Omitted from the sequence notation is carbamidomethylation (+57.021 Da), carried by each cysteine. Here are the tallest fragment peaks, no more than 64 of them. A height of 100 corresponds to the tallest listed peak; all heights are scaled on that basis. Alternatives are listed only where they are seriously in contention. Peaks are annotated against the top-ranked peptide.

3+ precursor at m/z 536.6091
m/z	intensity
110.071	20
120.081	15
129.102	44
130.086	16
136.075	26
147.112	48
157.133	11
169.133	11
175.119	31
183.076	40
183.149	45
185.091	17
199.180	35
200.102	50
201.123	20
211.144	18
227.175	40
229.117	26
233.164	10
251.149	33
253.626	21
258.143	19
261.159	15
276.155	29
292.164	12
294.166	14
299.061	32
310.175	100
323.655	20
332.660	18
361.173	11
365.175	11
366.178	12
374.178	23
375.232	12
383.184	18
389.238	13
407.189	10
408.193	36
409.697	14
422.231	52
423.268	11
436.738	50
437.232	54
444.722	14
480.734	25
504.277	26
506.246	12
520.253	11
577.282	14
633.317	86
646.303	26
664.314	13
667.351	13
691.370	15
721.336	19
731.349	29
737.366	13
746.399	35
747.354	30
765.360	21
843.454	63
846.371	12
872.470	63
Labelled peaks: 110.071 [immonium H]; 175.119 [y1]; 253.626 [b4++]; 276.155 [b2-H2O]; 294.166 [b2]; 323.655 [b6-H2O++]; 332.660 [b6++]; 374.178 [b7-H2O++]; 375.232 [y3]; 383.184 [b7++]; 422.231 [y7++]; 504.277 [y4]; 506.246 [b4]; 577.282 [b5]; 633.317 [y5]; 646.303 [b6-H2O]; 664.314 [b6]; 737.366 [a7]; 746.399 [y6]; 747.354 [b7-H2O]; 765.360 [b7]; 843.454 [y7]
Hits:
1. HRPDASTPIEETVR | almost certain, 99%
Elemental formula: C67H110N22O24; Error: -0.5 ppm; Matched intensity: 35%; Organism: Arabidopsis thaliana; Observed mass: 1606.805 Da; Specificity: one end was not made by the enzyme; Order not shown by the fragments: H1-R2, P3-D4, T12-V13

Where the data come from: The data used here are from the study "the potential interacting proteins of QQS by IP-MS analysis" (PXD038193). Species: Arabidopsis thaliana. Experimental condition: material: anthers; time: flower stage 12-15; genotype: wild type; extract: anti-FLAG immunoprecipitation. Proteins were proteolysed with trypsin. Instrument: LTQ (fragmentation by HCD).